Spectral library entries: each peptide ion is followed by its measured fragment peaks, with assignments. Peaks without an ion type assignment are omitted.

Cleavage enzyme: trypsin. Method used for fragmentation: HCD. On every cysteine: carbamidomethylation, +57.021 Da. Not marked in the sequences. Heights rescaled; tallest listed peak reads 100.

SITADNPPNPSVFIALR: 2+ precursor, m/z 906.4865
• 605.851=100% y11²⁺
• 1210.693=85% y11
• 1113.641=56% y10
• 902.546=44% y8
• 173.128=25% a2
• 201.123=19% b2
• 288.119=17% internal TAD
• 619.392=17% y5
• 309.155=16% internal NPP
• 1324.739=14% y12
• 284.160=13% b3-H2O
• 175.119=13% y1
• 302.171=13% b3
• 359.239=12% y3
• 212.103=11% internal NP
• 173.092=10% internal TA
• 402.161=9% internal TADN
• 355.197=8% b4-H2O
• 1439.765=8% y13
• 1016.590=8% y9
• 230.078=7% internal DN
• 472.324=6% y4
• 488.236=6% b5
• 585.255=5% b6-NH3
• 470.227=5% b5-H2O
• 145.097=5% internal TA-CO
• 602.278=5% b6
• 557.824=5% y10²⁺ 13C
• 288.201=4% y2
• 1193.672=4% y11-NH3
• 301.114=4% internal ADN
• 584.270=4% b6-H2O
• 184.107=4% internal NP-CO
• 557.326=4% y10²⁺
• 718.466=4% y6
• 401.201=3% internal ITAD
• 373.207=3% b4
• 597.340=3% y11-NH3²⁺
• 451.777=2% y8²⁺
• 155.081=2% internal TA-H2O
• 202.083=2% internal DN-CO
• 592.308=2% internal PPNPSV
• 215.139=2% internal IT
• 197.127=2% internal IT-H2O
Match confidence: 99%

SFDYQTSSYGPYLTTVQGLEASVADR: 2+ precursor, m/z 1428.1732
• 1776.919=100% y17
• 1346.690=60% y13
• 1719.892=57% y16
• 1045.529=53% y10
• 917.470=51% y9
• 350.134=48% b3
• 618.321=39% y6
• 1245.642=37% y12
• 747.363=32% y7
• 361.183=28% y3
• 1939.983=27% y18
• 547.284=26% y5
• 1459.775=24% y14
• 1144.597=23% y11
• 2027.016=21% y19
• 2114.049=20% y20
• 292.129=18% internal YQ
• 1028.503=16% y10-NH3
• 2215.101=13% y21
• 251.102=13% internal SY
• 460.250=13% y4
• 742.303=12% b6
• 513.197=12% b4
• 407.156=12% internal DYQ
• 485.205=11% a4
• 290.146=11% y2
• 641.257=11% b5
• 235.108=11% b2
• 860.455=11% y8
• 207.113=10% a2
• 724.292=10% b6-H2O
• 279.098=9% internal DY
• 1759.898=8% y17-NH3
• 230.114=7% internal QT
• 508.203=7% internal DYQT
• 898.352=7% b8-H2O
• 393.177=6% internal YQT
• 212.103=6% internal QT-H2O
• 811.324=6% b7-H2O
• 1061.418=6% b9-H2O
• 623.249=6% b5-H2O
• 1758.902=6% y17-H2O
• 1622.835=5% y15
• 375.165=5% internal YQT-H2O
• 624.235=5% b5-NH3
• 554.227=4% internal FDYQ
• 729.358=4% y7-H2O
• 916.374=4% b8
• 829.334=4% b7
• 263.103=4% internal FD
• 495.186=4% b4-H2O
• 1118.438=4% b10-H2O
• 1702.867=4% y16-NH3
• 318.145=3% internal YGP
• 812.315=3% b7-NH3
• 1136.447=3% b10
Match confidence: 99%